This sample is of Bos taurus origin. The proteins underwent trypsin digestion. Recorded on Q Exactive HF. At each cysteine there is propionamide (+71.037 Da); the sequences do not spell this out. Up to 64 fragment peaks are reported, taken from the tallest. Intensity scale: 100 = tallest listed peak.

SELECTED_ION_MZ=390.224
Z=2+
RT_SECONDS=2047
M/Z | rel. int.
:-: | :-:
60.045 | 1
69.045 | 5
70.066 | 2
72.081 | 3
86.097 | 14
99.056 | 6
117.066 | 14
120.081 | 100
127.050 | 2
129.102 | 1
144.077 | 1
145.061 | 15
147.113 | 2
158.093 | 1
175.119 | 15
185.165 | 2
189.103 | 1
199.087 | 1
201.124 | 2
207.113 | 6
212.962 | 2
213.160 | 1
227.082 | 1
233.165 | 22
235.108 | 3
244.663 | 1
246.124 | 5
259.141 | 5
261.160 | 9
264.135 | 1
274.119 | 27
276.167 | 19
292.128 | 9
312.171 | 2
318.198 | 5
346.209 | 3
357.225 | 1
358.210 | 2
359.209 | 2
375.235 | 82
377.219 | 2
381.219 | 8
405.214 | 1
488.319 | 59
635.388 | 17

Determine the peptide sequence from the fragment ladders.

The 2+ precursor ion, m/z 390.224, has neutral mass 778.433 Da.

In the y series, reading runs from the C-terminus and begins at water plus a proton (19.018):
y1 175.119: +156.101 = R
y2 276.167: +101.048 = T
y3 375.235: +99.068 = V
y4 488.319: +113.084 = L/I
y5 635.388: +147.069 = F
Remainder from the last y ion to MH+: 144.05 = a mass that would fit G + S

b series, N-terminal end first, starting from the mass of a proton (1.007):
b2 145.061: +144.054 = a mass that would fit G + S
b3 292.128: +147.067 = F
b4 405.214: +113.086 = L/I
Last b -> MH+ - H2O (whole peptide): 356.22 = residues not identified by this step

Combined: <144.054>FLVTR. These steps give only the mass of each gap. Mass does not tell L from I, so L stands for either.

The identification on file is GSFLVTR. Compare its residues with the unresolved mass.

144.054 Da is GS, whose residues add up to 144.053.
Total: 778.434 Da calculated, 778.433 Da from the precursor.

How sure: very high
Peaks accounted for: 175.119 (y1), 276.167 (y2), 375.235 (y3), 488.319 (y4), 244.663 (y4++), 635.388 (y5), 318.198 (y5++), 145.061 (b2), 292.128 (b3), 405.214 (b4), 158.093 (y1-NH3), 259.141 (y2-NH3), 357.225 (y3-H2O), 358.210 (y3-NH3), 127.050 (b2-H2O), 274.119 (b3-H2O), 117.066 (a2), 264.135 (a3), 377.219 (a4), 381.219 (precursor-H2O++), 185.165 (LV-CO internal), 201.124 (VT internal), 207.113 (SF-CO internal), 213.160 (LV internal), 233.165 (FL-CO internal), 235.108 (SF internal), 261.160 (FL internal), 60.045 (immonium S), 72.081 (immonium V), 86.097 (immonium L/I), 120.081 (immonium F)